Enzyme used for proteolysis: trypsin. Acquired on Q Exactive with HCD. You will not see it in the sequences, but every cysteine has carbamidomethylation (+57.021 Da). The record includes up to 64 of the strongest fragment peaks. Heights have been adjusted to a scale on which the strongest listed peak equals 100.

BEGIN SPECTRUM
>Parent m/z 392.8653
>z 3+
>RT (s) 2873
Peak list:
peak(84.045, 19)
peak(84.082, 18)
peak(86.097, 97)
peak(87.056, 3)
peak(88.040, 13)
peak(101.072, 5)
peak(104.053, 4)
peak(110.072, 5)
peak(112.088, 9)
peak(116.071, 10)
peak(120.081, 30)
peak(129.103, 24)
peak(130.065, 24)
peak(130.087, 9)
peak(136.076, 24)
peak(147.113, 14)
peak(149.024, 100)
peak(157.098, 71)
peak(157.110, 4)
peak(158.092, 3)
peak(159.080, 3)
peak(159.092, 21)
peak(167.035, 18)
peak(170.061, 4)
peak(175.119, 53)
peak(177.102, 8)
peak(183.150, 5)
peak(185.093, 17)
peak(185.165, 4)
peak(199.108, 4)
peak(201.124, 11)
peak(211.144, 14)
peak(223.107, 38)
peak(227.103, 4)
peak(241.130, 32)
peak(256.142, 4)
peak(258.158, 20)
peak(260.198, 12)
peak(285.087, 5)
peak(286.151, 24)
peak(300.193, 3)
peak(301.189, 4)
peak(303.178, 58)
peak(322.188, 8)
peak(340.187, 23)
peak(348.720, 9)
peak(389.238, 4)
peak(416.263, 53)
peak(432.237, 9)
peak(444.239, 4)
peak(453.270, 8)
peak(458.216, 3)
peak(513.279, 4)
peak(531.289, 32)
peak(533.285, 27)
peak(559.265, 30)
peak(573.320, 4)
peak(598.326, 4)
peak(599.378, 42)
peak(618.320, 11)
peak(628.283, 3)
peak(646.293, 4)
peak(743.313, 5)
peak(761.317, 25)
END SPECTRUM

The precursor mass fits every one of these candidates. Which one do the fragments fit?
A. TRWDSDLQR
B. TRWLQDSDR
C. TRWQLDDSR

Candidate A: TRWDSDLQR.

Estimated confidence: 99%
Assigned peaks: 86.10 L/I immonium | 303.18 y2 | 175.12 y1 | 416.26 y3 | 531.29 y4 | 241.13 b2-NH3 | 559.27 b4 | 761.32 b6 | 286.15 y2-NH3 | 159.09 W immonium | 258.16 b2 | 84.05 Q-NH3 immonium | 88.04 D immonium | 618.32 y5 | 112.09 R-NH3 immonium | 743.31 b6-H2O | 101.07 Q immonium | 444.24 b3 | 646.29 b5 | 157.11 y1-H2O | 513.28 y4-H2O | 158.09 y1-NH3 | 628.28 b5-H2O | 458.22 int. RWD